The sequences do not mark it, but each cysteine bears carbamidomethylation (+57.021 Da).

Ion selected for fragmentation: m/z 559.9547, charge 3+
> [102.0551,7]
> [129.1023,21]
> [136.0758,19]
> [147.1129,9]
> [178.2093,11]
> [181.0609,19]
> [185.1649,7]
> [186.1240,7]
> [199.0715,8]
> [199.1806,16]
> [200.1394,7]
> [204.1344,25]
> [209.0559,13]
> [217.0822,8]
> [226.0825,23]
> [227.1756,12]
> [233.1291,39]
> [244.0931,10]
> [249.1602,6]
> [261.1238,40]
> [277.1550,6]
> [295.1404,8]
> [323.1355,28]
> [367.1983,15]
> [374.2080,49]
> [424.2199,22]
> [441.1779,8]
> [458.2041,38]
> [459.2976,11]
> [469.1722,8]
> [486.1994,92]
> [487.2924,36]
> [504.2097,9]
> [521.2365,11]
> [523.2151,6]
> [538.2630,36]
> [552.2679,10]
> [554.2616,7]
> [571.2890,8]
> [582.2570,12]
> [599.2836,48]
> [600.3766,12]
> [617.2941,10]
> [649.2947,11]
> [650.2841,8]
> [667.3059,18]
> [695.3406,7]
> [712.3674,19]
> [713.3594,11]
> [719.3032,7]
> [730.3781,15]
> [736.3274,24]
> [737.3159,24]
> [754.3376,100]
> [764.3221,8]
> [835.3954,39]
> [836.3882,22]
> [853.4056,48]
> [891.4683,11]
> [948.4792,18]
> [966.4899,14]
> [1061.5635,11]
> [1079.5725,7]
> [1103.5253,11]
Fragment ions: 147.1129: y1 +K, 204.1344: y2 +G, 367.1983: y3 +Y, 424.2199: y4 +G, 538.2630: y5 +N, 667.3059: y6 +E, 754.3376: y7 +S, 853.4056: y8 +V, 966.4899: y9 +I, 1079.5725: y10 +L, 226.0825: b2 +(pyro)-EN, 323.1355: b3 +P, 486.1994: b4 +Y, 599.2836: b5 +L, 712.3674: b6 +L, 129.1023: y1-H2O, 186.1240: y2-H2O, 521.2365: y5-NH3, 261.1238: y5-NH3(2+), 649.2947: y6-H2O, 650.2841: y6-NH3, 736.3274: y7-H2O, 737.3159: y7-NH3, 835.3954: y8-H2O, 948.4792: y9-H2O, 1061.5635: y10-H2O, 209.0559: b2-NH3, 469.1722: b4-NH3, 582.2570: b5-NH3, 695.3406: b6-NH3, 295.1404: a3, 458.2041: a4, 571.2890: a5, 199.0715: int(SE-H2O), 199.1806: int(LL-CO), 217.0822: int(SE), 227.1756: int(LL), 244.0931: int(EN), 249.1602: int(YL-CO), 277.1550: int(YL), 374.2080: int(PYL), 487.2924: int(PYLL), 600.3766: int(PYLLI), 102.0551: imm(E), 136.0758: imm(Y), 713.3594: b6 iso1, 836.3882: y8-H2O iso1
Assignment: (pyro)-ENPYLLIVSENGYGK [99%]
Modified residues: cyclisation to pyroglutamate on the N-terminus
Formula: C77H116N18O24
Calculated mass: 1676.8410 Da
Precursor error: +0.8 ppm
Explained intensity: 84%
Bond coverage: 13 of 14

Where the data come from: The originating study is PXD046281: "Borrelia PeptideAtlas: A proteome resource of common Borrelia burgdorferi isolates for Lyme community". The sample was sourced from Borreliella burgdorferi. Sample conditions: run type: fraction series; strain: B31-5A4; extract: total proteome, high pH reversed-phase fractionation; fraction: fraction 3.